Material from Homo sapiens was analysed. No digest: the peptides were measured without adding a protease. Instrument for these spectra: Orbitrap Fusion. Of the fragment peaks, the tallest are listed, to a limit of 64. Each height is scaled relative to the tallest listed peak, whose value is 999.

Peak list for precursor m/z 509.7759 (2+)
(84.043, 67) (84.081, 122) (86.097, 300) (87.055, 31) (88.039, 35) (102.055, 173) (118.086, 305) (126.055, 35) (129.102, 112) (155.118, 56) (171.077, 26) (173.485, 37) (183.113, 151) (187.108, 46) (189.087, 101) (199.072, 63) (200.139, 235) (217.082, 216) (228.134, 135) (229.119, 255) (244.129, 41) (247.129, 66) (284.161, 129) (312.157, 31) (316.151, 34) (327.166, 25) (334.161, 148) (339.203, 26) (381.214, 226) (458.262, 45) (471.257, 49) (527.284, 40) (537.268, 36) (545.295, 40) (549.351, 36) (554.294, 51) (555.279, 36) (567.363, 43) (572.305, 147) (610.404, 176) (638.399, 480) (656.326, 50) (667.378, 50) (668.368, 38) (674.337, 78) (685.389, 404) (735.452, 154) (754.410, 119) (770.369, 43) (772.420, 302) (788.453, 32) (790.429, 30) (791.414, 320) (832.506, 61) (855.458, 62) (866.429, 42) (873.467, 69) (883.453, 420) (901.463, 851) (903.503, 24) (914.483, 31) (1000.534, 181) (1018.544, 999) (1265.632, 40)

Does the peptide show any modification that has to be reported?
Nope.

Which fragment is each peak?
118.09 = y1 | 247.13 = y2 | 334.16 = y3 | 791.41 = y7 | 228.13 = b2 | 471.26 = b4 | 572.31 = b5 | 685.39 = b6 | 772.42 = b7 | 901.46 = b8 | 229.12 = y2-H2O | 316.15 = y3-H2O | 339.20 = b3-NH3 | 554.29 = b5-H2O | 555.28 = b5-NH3 | 667.38 = b6-H2O | 668.37 = b6-NH3 | 754.41 = b7-H2O | 883.45 = b8-H2O | 87.06 = a1 | 200.14 = a2 | 873.47 = a8 | 1018.54 = parent | 189.09 = internal-DT-CO | 199.07 = internal-DT-H2O | 217.08 = internal-DT | 244.13 = internal-KD | 458.26 = internal-LKDT | 84.08 = Imm-K-NH3 | 86.10 = Imm-L/I | 88.04 = Imm-D | 102.06 = Imm-E

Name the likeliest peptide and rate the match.
  NLKDTISEV [very high]

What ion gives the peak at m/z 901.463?
m/z: 901.463 | Ion: b8 | Description: the first 8 residues (NLKDTISE), charge 1+

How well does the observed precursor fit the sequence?
Calculation gives m/z 509.7744, hence an error of +2.9 ppm.

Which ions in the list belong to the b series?
b2, b4, b5, b6, b7 and b8.